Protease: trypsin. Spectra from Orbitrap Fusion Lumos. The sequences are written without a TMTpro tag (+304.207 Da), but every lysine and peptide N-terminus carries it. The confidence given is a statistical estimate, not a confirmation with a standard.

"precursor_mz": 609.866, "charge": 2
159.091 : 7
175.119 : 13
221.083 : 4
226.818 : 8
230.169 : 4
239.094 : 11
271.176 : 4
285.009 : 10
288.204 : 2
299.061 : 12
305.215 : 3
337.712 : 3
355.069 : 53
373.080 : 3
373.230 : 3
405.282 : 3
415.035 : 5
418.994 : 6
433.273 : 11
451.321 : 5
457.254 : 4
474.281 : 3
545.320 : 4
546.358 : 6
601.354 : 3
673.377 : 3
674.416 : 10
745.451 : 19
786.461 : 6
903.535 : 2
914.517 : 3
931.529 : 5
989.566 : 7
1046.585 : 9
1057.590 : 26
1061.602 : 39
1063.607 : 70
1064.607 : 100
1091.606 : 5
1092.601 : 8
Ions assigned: y1 +R = 175.119, y2 +L = 288.204, y3 +W = 474.281, y4 +A = 545.320, y5 +Q = 673.377, y6 +I = 786.461, b1 +Q = 433.273, b2 +I = 546.358, b3 +Q = 674.416, b4 +A = 745.451, b5 +W = 931.529, y2-NH3 = 271.176, y3-NH3 = 457.254, a1 = 405.282, a5 = 903.535, precursor-NH3 2+ = 601.354, W immonium = 159.091, cleaved tag = 305.215
Rank 1: QIQAWLR
Match confidence: 99%
Mods: only the fixed ones
Monoisotopic mass: 1217.7205 Da
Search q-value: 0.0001